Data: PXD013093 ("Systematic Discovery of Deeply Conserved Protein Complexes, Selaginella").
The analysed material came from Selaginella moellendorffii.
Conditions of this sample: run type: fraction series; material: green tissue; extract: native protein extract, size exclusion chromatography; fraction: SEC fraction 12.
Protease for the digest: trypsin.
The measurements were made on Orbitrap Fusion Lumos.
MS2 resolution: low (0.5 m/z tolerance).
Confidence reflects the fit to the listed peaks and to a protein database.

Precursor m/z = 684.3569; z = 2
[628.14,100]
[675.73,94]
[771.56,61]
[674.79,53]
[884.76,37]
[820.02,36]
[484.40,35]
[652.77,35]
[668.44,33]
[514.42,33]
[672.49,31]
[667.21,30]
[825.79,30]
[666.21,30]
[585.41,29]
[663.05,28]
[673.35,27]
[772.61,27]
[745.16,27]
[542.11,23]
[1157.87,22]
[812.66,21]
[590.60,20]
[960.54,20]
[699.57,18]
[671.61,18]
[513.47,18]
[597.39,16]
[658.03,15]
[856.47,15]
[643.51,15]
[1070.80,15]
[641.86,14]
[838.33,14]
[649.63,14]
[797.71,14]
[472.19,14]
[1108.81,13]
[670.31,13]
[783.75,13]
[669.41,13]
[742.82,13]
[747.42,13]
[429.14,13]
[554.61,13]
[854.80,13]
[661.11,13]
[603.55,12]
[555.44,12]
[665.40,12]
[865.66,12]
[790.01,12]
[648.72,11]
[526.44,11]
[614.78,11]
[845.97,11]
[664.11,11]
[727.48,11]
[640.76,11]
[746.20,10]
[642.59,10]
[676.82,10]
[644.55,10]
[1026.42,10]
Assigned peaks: 484.40 [b5+], 514.42 [y5+], 585.41 [y6+], 597.39 [b6+], 628.14 [y12++], 675.73 [prec-H2O++], 771.56 [y7+], 772.61 [y7+ iso1], 884.76 [y8+], 1070.80 [y10+]
Suggested sequence: IPSGEIWAGNPAR
Chance of being right: 99%
Modified residues: none
Elemental formula: C61H94N18O18
Monoisotopic mass: 1366.6993 Da
Error: -0.1 ppm
Protein match: Gamma carbonic anhydrase (SELMODRAFT_145865, D8RCC3)
Position in protein: 173-185
Species: Selaginella moellendorffii